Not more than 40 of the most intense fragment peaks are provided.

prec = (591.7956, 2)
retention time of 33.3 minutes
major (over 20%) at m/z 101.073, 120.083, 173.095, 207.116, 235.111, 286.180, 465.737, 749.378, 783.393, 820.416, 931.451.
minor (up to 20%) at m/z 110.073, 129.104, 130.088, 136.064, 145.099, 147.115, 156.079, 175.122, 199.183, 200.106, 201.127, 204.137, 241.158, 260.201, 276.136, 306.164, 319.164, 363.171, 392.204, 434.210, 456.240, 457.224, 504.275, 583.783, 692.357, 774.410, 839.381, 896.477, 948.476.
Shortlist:
#1 SFQAGTSDEIK	confident
Modifications: none; Bond coverage: 7 of 10; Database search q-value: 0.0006; Order taken from the database: S1-F2, T6-S7, D8-E9
Assignments: y1 at 147.115; y2 at 260.201; y4 at 504.275; y6 at 692.357; y7 at 749.378; y8 at 820.416; y9 at 948.476; b2 at 235.111; b3 at 363.171; b4 at 434.210; y1-H2O at 129.104; y1-NH3 at 130.088; y9-NH3 at 931.451; y9-H2O++ at 465.737; a2 at 207.116; QA internal at 200.106; FQ internal at 276.136; immonium Q at 101.073; immonium F at 120.083

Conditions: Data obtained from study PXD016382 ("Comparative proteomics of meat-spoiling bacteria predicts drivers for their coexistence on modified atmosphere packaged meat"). Recorded for this sample: material: bacterial cells; medium: meat simulation medium; time: exponential growth phase. The digestion used trypsin. Acquisition details: instrument Q Exactive HF-X, fragmentation HCD.